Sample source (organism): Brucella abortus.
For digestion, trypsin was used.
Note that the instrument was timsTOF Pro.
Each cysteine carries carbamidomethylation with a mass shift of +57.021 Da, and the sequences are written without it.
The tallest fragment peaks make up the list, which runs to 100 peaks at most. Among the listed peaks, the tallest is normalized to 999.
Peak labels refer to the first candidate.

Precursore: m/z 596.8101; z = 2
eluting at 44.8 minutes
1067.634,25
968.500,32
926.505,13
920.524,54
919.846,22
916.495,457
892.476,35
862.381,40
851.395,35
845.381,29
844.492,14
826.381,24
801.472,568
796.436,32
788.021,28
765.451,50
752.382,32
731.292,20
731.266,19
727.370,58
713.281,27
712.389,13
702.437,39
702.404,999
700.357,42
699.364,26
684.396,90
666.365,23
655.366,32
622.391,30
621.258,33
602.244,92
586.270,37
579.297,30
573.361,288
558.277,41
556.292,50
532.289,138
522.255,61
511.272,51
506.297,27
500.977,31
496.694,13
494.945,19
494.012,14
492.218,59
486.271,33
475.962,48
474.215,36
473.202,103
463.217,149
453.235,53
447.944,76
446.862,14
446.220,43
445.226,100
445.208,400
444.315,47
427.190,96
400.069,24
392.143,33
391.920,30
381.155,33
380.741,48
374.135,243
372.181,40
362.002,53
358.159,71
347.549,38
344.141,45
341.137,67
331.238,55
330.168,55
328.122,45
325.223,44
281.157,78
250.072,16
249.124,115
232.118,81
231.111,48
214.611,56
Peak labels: y3 +IAK (331.238); y4 +L (444.315); y5 +E (573.361); y6 +E (702.404); y7 +V (801.472); y8 +D (916.495); y9^2 +F (532.289); b3 +EFD (392.143); b7 (862.381); y6-18 (684.396); b3-18 (374.135); b4-18 (473.202); b5-18 (602.244); b6-18 (731.292); a2 (249.124); internal VEE (358.159)
Potential peptides: {"EFDVEELIAK": 0.99}
PTMs: none | Elemental formula: C54H85N11O19 | Monoisotopic mass: 1191.6023 Da | Error: +2.8 ppm | Backbone bonds with an ion: 7 of 9 | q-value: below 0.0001 | Residues whose order the peaks leave open: I8-K10